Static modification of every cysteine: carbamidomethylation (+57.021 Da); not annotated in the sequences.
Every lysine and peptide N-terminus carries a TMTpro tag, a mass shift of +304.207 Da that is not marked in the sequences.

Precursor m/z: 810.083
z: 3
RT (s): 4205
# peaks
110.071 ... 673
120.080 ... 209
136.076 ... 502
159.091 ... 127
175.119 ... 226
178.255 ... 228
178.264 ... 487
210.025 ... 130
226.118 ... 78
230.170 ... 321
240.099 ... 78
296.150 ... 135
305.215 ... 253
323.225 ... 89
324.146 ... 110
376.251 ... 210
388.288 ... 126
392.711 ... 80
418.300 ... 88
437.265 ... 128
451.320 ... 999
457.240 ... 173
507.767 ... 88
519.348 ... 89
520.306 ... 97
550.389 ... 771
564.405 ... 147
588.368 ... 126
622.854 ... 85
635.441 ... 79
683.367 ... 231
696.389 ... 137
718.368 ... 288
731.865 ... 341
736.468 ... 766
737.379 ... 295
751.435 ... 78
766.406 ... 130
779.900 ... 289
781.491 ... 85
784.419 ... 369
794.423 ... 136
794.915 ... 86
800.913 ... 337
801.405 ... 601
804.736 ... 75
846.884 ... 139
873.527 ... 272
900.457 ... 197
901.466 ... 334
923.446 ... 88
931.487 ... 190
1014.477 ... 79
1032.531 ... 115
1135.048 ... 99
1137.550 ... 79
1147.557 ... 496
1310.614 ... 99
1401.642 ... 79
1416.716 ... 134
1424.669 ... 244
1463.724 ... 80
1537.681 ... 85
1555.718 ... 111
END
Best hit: ASGYTFTDYNMHWVK
Confidence in the match: very strong
Formula: C100[13C]14H164N22[15N]4O30S
Intensity explained: 53%
Bonds covered: 13 of 14
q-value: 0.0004
Residues the ladder does not order: S2-G3
Fragment matches: 451.32 y1 | 550.39 y2 | 736.47 y3 | 873.53 y4 | 437.27 y4^2 | 376.25 b1 | 520.31 b3 | 683.37 b4 | 784.42 b5 | 931.49 b6 | 1032.53 b7 | 1147.56 b8 | 1310.61 b9 | 1424.67 b10 | 1555.72 b11 | 846.88 b12^2 | 766.41 b5-18 | 1537.68 b11-18 | 296.15 internal-HW-28 | 324.15 internal-HW | 110.07 immonium H | 120.08 immonium F | 136.08 immonium Y | 159.09 immonium W | 305.22 tag ion

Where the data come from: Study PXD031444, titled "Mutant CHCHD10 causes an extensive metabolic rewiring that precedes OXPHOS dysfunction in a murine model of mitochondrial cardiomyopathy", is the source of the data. The sample was prepared from Mus musculus. Sample conditions: material: heart. The digest was prepared with trypsin. MS2 spectra: HCD, acquired on Orbitrap Fusion Lumos.